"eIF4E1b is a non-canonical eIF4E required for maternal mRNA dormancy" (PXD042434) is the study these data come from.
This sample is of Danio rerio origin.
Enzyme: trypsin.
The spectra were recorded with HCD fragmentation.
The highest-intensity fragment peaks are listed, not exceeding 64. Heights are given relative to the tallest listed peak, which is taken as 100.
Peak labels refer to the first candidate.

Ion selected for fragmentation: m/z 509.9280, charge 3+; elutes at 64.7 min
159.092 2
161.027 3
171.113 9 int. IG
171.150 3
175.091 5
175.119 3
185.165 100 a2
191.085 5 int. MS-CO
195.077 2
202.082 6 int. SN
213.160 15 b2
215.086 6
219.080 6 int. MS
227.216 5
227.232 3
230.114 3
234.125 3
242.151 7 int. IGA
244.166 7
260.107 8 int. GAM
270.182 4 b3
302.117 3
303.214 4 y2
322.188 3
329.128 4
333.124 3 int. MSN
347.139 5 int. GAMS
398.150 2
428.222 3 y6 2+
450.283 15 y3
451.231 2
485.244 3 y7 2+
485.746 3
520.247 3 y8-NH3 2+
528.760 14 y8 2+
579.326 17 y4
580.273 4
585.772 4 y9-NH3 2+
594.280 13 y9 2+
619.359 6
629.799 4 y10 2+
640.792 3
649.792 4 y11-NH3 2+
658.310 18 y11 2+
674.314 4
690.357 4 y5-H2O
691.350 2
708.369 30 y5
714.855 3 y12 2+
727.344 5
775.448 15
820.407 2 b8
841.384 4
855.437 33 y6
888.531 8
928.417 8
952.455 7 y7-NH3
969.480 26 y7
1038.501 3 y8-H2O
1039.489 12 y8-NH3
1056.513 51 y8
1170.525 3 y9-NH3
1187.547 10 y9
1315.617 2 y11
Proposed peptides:
1) VIGAMSNFEEFRK (secure)
Bond coverage: 11 of 12
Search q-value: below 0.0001
Protein: Phosphate-regulating neutral endopeptidase PHEX isoform X1 (phex, A0AC58IPQ3)
Position in protein: 713-725
Neutral mass: 1526.762 Da
Residues whose order the peaks leave open: R12-K13